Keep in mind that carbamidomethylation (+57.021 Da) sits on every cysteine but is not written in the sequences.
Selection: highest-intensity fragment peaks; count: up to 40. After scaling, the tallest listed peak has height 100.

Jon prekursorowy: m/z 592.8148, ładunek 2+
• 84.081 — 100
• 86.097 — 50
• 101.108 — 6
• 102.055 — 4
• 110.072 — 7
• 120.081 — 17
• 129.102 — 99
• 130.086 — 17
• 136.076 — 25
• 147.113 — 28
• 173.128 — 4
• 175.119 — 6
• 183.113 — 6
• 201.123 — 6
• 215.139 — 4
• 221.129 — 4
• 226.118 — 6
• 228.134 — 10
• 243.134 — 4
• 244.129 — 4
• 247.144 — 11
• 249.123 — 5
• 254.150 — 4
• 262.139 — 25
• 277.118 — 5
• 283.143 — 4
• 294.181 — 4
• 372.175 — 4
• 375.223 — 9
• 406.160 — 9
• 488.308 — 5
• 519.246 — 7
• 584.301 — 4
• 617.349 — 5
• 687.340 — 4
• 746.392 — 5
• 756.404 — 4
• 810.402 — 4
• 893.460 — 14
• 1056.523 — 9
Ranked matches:
1. KYFEELIDK, 99%
Modified residues: none
Intensity explained: 85%
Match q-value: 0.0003
Stretches of unproven order: none
Marked peaks: 84.081 -> imm K-NH3; 129.102 -> y1-H2O; 86.097 -> imm L/I; 147.113 -> y1; 262.139 -> y2; 136.076 -> imm Y; 130.086 -> y1-NH3; 120.081 -> imm F; 893.460 -> y7; 406.160 -> int FEE; 375.223 -> y3; 1056.523 -> y8; 519.246 -> int FEEL; 101.108 -> a1; 277.118 -> int FE; 746.392 -> y6; 488.308 -> y4; 617.349 -> y5; 249.123 -> int FE-CO; 244.129 -> y2-H2O; 584.301 -> precursor-NH3^2+; 372.175 -> int EEL; 810.402 -> b6; 102.055 -> imm E; 215.139 -> int EL-CO; 243.134 -> int EL

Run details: Proteins were subjected to digestion with trypsin. Mass spectrometer: Q Exactive. Fragmentation method: HCD.